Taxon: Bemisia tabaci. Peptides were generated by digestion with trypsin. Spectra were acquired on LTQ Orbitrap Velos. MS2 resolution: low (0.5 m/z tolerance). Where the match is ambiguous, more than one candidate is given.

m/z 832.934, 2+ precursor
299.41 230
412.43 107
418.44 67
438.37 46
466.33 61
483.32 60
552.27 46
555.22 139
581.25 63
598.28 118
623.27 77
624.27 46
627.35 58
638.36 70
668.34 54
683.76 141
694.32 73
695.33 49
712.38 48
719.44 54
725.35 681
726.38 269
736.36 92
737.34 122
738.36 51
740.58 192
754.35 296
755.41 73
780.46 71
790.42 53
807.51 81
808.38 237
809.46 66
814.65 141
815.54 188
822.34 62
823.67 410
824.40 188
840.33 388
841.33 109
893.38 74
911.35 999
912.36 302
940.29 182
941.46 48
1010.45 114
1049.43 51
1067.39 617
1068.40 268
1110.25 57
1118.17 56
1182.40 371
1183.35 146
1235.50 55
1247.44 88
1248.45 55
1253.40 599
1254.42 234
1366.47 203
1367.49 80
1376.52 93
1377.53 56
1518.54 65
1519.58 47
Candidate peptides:
  NALIADGVAN(deam)GLHEAAK, 98%
Modifications: deamidation on N10; Bonds covered: 14 of 16; Observed mass: 1663.853 Da; Residues whose order the peaks leave open: N1-A2
Peak annotations: b5-NH3 at 466.33, b5 at 483.32, y5 at 555.22, b6-NH3 at 581.25, b6 at 598.28, b7-NH3 at 638.36, y6 at 668.34, y14++ at 683.76, y7 at 725.35, y7 M+1 at 726.38, b8-H2O at 736.36, b8-NH3 at 737.34, b8-NH3 M+1 at 738.36, y15++ at 740.58, b8 at 754.35, b8 M+1 at 755.41, b9-H2O at 807.51, b9-NH3 at 808.38, b9-NH3 M+1 at 809.46, y8-H2O at 822.34, parent-H2O++ at 823.67, y8 at 840.33, y8 M+1 at 841.33, y9-H2O at 893.38, y9 at 911.35, y9 M+1 at 912.36, b10 at 940.29, b10 M+1 at 941.46, y10 at 1010.45, y11-H2O at 1049.43, y11 at 1067.39, y11 M+1 at 1068.40, y12 at 1182.40, y12 M+1 at 1183.35, y13-H2O at 1235.50, b13 at 1247.44, b13 M+1 at 1248.45, y13 at 1253.40, y13 M+1 at 1254.42, y14 at 1366.47, y14 M+1 at 1367.49, b14 at 1376.52, b14 M+1 at 1377.53, b16 at 1518.54, b16 M+1 at 1519.58